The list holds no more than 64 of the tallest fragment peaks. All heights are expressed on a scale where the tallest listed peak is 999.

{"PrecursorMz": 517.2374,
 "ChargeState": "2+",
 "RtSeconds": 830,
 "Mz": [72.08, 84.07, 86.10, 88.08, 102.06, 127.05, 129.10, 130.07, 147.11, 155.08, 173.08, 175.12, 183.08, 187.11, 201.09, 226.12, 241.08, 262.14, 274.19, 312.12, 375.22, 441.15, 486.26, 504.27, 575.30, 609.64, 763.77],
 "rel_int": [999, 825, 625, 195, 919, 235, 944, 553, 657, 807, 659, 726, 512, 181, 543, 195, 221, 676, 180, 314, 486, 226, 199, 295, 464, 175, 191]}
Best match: EAEEAELDK
Chance of being right: 0.99
Modified residues: none
Chemical formula: C42H68N10O20
Intensity explained: 49%
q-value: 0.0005
Taxon: Streptococcus pneumoniae
Interpreted peaks:
147.11  y1
262.14  y2
375.22  y3
575.30  y5
201.09  b2
129.10  y1-H2O
183.08  b2-H2O
312.12  b3-H2O
441.15  b4-H2O
102.06  a1
86.10  immonium L/I

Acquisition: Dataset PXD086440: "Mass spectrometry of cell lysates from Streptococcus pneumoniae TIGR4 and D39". Species listed for the study: Streptococcus pneumoniae TIGR4 and Streptococcus pneumoniae D39. Experimental condition: strain: TIGR4; genotype: wild type; material: cell lysate; extract: size-exclusion fractions 4-5, >10 kDa, SDS-PAGE band. Peptides were generated by digestion with trypsin. MS instrument: Q Exactive HF.